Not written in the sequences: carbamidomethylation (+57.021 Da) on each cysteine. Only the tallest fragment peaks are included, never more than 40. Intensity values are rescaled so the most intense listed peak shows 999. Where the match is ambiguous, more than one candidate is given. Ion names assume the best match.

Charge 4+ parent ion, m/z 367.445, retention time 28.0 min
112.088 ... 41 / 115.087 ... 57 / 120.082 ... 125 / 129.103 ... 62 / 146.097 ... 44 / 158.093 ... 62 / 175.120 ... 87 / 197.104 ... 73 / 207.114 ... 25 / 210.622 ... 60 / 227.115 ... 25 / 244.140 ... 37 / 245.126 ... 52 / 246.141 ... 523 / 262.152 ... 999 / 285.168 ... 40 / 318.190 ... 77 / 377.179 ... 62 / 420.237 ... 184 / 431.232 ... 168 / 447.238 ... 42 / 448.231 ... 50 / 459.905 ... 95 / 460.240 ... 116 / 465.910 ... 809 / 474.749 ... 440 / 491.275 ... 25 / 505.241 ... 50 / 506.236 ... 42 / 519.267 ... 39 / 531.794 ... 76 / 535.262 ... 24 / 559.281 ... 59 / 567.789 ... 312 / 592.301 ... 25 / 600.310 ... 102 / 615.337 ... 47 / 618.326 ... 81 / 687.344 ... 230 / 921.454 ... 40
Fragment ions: y1 +R = 175.120; y2 +S = 262.152; y3 +D = 377.179; y4 +Q = 505.241; y5 +L = 618.326; y7(2+) +SR = 431.232; y8(2+) +S = 474.749; y12(3+) = 465.910; b3 +AGR = 285.168; b5 +SF = 519.267; y1-17 = 158.093; y2-18 = 244.140; y2-17 = 245.126; y5-18 = 600.310; a5 = 491.275; internal GRSF = 448.231; imm(R-17) = 112.088; imm(F) = 120.082
Interpretation: AGRSFSSRLQDSR - confident, 99%
Formula: C59H99N23O21; Matched intensity: 59%; Bond coverage: 9 of 12; Species: Homo sapiens; Precursor neutral mass: 1465.751 Da; Stretches of unproven order: G2-R3, S4-F5, S7-R8

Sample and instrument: Sample: Homo sapiens. The enzyme used for digestion was trypsin. Fragmentation was done with HCD.